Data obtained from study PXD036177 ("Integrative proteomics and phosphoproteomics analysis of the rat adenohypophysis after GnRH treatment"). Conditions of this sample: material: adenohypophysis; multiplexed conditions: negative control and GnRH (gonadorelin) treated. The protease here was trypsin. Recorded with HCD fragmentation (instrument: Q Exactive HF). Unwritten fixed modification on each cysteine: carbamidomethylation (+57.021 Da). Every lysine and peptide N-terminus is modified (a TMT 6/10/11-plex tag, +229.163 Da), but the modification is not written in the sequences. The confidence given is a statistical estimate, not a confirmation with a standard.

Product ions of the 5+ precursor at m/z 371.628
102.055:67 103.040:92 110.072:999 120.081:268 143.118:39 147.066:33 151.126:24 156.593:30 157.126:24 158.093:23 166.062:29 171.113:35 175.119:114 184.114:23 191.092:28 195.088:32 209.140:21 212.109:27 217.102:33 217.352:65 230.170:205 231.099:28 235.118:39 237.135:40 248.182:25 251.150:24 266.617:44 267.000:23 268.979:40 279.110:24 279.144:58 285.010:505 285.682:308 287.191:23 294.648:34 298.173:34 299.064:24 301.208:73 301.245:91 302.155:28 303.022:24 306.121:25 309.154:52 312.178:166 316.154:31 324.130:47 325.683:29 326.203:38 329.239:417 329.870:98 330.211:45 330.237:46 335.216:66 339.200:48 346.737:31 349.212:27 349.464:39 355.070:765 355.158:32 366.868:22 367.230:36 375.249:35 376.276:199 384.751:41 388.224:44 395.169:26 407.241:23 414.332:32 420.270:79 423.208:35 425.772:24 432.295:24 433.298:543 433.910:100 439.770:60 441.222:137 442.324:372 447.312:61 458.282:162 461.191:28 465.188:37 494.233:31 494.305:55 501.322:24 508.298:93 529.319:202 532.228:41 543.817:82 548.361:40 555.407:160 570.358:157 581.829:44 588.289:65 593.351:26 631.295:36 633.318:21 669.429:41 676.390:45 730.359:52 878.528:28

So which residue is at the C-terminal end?
K, that is, lysine.

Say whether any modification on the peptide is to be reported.
No reportable modification.

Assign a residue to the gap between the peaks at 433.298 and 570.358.
Observed difference: 137.060. Matching residue: histidine (H). Residue mass: 137.059.

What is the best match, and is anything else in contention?
- VILHGEHAVVHGK (99%)

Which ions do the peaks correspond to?
376.276	y1
433.298	y2
570.358	y3
285.682	y3(2+)
669.429	y4
335.216	y4(2+)
384.751	y5(2+)
420.270	y6(2+)
326.203	y7(3+)
581.829	y9(2+)
388.224	y9(3+)
433.910	y10(3+)
329.239	b1
442.324	b2
555.407	b3
346.737	b4(2+)
375.249	b5(2+)
878.528	b6
439.770	b6(2+)
508.298	b7(2+)
339.200	b7(3+)
543.817	b8(2+)
593.351	b9(2+)
301.245	a1
414.332	a2
143.118	int. AV-CO
171.113	int. AV
195.088	int. HG
209.140	int. VH-CO
237.135	int. VH
251.150	int. LH
306.121	int. HGE-H2O
324.130	int. HGE
395.169	int. GEHA
407.241	int. HAVV
461.191	int. HGEH
102.055	imm(E)
110.072	imm(H)
230.170	intact tag

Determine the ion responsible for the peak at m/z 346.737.
Identity of m/z 346.737: b4(2+) - the first 4 residues (VILH), charge 2+.

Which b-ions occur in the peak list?
b1, b2, b3, b4, b5, b6, b7, b8 and b9.